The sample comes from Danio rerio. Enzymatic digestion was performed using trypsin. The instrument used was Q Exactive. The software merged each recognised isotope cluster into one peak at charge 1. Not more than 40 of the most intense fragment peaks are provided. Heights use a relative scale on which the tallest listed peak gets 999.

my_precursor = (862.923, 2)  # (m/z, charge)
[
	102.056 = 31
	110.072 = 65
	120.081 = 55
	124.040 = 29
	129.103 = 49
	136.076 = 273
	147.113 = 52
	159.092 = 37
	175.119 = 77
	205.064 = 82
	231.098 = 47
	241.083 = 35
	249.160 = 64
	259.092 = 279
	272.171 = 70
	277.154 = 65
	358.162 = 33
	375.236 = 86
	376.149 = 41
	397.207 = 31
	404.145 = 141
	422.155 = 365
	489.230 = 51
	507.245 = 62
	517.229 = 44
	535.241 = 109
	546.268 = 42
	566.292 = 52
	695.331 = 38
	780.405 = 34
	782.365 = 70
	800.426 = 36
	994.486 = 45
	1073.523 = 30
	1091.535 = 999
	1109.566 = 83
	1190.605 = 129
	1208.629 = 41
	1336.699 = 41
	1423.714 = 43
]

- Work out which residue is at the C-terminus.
  Lysine, i.e. K.

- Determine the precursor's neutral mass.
  Neutral mass = 2 × (m/z − 1.00728) = 1723.831 Da.

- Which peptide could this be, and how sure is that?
  1. EEYIVPGLEEGAQYK 99%

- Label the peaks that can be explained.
  102.056 is a1+ | 129.103 is y1-H2O+ | 136.076 is Imm-Y | 147.113 is y1+ | 231.098 is a2+ | 241.083 is b2-H2O+ | 249.160 is int. YI-CO | 259.092 is b2+ | 277.154 is int. YI | 397.207 is int. PGLE | 404.145 is b3-H2O+ | 422.155 is b3+ | 489.230 is y9-NH3++ | 507.245 is a4+ | 517.229 is b4-H2O+ | 535.241 is b4+ | 546.268 is y10++ | 566.292 is y5+ | 695.331 is y6+ | 994.486 is y9+ | 1073.523 is y10-H2O+ | 1091.535 is y10+ | 1190.605 is y11+

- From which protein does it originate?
  Titin isoform X1 (ttn.2, A0AC58GHF7), residues 17946 to 17960.

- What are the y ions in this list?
  y1, y5, y6, y9, y10 and y11.